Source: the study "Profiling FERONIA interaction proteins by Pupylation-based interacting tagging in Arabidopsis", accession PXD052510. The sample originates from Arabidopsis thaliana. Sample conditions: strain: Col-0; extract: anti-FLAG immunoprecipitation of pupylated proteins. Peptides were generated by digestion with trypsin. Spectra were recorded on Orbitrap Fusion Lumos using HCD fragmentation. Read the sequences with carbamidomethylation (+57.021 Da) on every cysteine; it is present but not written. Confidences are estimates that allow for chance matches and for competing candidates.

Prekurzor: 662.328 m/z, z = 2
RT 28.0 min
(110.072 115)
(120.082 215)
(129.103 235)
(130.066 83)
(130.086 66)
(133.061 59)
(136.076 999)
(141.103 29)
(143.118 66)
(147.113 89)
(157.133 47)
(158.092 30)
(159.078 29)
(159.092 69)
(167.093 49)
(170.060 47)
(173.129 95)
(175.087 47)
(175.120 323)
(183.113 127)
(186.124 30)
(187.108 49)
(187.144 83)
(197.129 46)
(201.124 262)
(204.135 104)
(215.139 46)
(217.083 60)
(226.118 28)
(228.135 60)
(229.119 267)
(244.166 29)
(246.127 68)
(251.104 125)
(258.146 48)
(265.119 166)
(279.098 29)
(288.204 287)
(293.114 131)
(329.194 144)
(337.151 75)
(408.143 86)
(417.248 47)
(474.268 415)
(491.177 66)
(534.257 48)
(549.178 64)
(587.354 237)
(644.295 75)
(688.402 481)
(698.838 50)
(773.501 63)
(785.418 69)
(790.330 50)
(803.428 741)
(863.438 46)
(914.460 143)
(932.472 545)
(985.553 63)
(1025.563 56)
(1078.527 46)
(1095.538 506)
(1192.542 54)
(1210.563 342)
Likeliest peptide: LDYEDTIGELR (confidence 0.99)
PTMs: none
Formula: C57H90N14O22
Share of listed intensity explained: 70%
Bonds covered: 10 of 10
Precursor neutral mass: 1322.641 Da
Residues whose order the peaks leave open: none
Explained peaks:
imm Y: 136.08
y1-NH3: 158.09
y1: 175.12
TI-CO internal: 187.14
TI-H2O internal: 197.13
a2: 201.12
TI internal: 215.14
DT internal: 217.08
b2: 229.12
DY-CO internal: 251.10
YE-CO internal: 265.12
DY internal: 279.10
y2: 288.20
YE internal: 293.11
DYE internal: 408.14
y3: 417.25
y4: 474.27
y5: 587.35
y6: 688.40
y7-H2O: 785.42
y7: 803.43
y8-H2O: 914.46
y8: 932.47
y9: 1095.54
y10: 1210.56